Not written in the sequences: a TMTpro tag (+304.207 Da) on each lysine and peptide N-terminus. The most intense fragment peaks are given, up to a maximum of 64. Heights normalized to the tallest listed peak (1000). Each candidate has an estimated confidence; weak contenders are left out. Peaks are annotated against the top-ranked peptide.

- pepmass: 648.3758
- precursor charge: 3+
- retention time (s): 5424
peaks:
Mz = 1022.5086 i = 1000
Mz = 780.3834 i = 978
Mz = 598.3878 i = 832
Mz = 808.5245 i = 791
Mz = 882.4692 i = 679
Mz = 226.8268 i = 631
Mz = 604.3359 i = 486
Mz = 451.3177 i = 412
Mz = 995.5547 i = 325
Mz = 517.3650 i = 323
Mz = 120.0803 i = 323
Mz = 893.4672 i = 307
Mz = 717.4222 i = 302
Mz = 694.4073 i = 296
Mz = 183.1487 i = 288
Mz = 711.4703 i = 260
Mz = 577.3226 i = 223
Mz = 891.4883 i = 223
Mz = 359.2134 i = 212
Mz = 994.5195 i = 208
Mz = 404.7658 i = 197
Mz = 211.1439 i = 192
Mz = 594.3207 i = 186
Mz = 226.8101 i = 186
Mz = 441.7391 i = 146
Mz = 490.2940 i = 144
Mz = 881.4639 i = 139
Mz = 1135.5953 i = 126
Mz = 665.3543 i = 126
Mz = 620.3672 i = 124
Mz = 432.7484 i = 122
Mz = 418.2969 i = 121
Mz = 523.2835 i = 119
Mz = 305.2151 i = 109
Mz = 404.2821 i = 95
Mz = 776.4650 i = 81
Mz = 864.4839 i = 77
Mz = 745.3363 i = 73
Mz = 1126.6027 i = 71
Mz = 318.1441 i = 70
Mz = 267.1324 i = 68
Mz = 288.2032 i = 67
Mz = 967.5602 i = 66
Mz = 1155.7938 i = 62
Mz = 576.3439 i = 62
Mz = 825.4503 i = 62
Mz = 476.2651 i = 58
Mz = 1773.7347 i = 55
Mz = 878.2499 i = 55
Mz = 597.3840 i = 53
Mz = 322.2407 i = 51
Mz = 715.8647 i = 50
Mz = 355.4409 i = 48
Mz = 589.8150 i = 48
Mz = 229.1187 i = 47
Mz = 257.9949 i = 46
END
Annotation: 451.3177 = y_1+ +K | 598.3878 = y_2+ +F | 711.4703 = y_3+ +L | 808.5245 = y_4+ +P | 404.7658 = y_4++ | 523.2835 = b_1+ +W(diox) | 594.3207 = b_2+ +A | 665.3543 = b_3+ +A | 780.3834 = b_4+ +D | 893.4672 = b_5+ +L | 1022.5086 = b_6+ +E | 1135.5953 = b_7+ +I | 994.5195 = a_6+ | 183.1487 = IP-CO internal | 211.1439 = IP internal | 229.1187 = DL internal | 120.0803 = immonium F | 305.2151 = tag ion
Call: W(diox)AADLEIPLFK
Est. probability: 90%
Calculated monoisotopic mass: 1942.1061 Da; Precursor mass error: -0.3 ppm; Intensity explained: 52%; Backbone bonds with an ion: 10 of 10

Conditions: Protease used: trypsin. Which instrument? Orbitrap Fusion Lumos.